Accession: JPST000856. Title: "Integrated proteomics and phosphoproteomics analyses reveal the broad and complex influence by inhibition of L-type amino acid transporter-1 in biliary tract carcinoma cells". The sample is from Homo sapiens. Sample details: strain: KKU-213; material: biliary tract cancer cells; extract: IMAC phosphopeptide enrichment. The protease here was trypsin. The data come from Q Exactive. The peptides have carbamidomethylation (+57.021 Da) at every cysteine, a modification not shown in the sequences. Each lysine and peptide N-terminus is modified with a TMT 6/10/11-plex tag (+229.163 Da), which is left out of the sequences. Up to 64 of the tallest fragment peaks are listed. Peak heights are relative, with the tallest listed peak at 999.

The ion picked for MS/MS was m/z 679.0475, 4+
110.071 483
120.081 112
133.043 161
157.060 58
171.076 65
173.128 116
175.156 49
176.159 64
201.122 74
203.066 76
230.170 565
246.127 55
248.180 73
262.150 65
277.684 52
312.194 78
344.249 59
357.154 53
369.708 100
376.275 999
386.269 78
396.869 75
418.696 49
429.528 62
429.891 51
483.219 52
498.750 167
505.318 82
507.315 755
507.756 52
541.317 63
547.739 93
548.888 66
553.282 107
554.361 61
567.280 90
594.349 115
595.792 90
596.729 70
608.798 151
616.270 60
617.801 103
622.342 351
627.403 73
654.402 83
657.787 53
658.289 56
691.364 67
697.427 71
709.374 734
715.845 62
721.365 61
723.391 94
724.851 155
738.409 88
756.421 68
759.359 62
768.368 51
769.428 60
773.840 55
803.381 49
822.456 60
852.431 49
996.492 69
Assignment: RVS[Phospho]S[Phospho]DEEHTVDSCISDMK
Match probability: 0.99
PTMs: phosphorylation on S3 and phosphorylation on S4
Monoisotopic mass: 2712.1579 Da
Explained intensity: 61%
Bonds covered: 8 of 17
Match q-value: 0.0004
Protein's organism: Homo sapiens
Precursor neutral mass: 2712.161 Da
Stretches of unproven order: V2-E7, H8-D11, S12-C13
Peak labels:
376.275	y1
507.315	y2
622.342	y3
709.374	y4
822.456	y5
386.269	b1
596.729	b7++
548.888	b11+++
691.364	y4-H2O
554.361	b3-H3PO4
277.684	b3-H3PO4++
418.696	b5-H3PO4++
483.219	b6-H3PO4++
547.739	b7-H3PO4++
616.270	b8-H3PO4++
773.840	b11-H3PO4++
173.128	TV-CO internal
201.122	TV internal
203.066	DS internal
110.071	imm(H)
133.043	imm(C(cam))
230.170	intact tag